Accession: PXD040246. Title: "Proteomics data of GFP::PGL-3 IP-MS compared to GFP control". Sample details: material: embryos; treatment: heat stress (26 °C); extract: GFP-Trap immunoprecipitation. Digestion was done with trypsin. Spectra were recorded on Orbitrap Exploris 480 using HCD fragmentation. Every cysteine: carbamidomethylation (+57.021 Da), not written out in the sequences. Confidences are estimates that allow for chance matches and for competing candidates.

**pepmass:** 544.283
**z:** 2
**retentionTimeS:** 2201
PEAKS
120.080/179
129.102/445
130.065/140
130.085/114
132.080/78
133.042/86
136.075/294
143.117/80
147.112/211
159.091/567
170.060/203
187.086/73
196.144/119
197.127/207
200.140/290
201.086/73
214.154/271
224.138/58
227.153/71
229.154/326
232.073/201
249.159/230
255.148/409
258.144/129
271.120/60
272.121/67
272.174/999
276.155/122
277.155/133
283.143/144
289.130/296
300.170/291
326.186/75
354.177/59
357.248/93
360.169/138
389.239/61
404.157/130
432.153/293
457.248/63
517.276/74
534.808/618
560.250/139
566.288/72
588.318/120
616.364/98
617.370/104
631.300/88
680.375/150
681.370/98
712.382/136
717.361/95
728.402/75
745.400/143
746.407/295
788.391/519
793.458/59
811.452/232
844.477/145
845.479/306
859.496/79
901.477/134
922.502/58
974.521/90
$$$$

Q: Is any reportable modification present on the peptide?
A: Modifications to report: none.

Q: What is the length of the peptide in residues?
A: Residues: 9.

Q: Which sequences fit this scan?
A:
1) WLAEACKPI (secure)

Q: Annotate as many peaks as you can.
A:
- imm(C(cam)), 133.042
- imm(W), 159.091
- y2, 229.154
- int(AEA), 272.121
- a2, 272.174
- b2, 300.170
- y3, 357.248
- int(ACK), 360.169
- int(AEAC), 432.153
- y4, 517.276
- y5, 588.318
- y6, 717.361
- y7, 788.391
- y8, 901.477

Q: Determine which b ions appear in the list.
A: b2.

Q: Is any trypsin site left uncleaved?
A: There are none.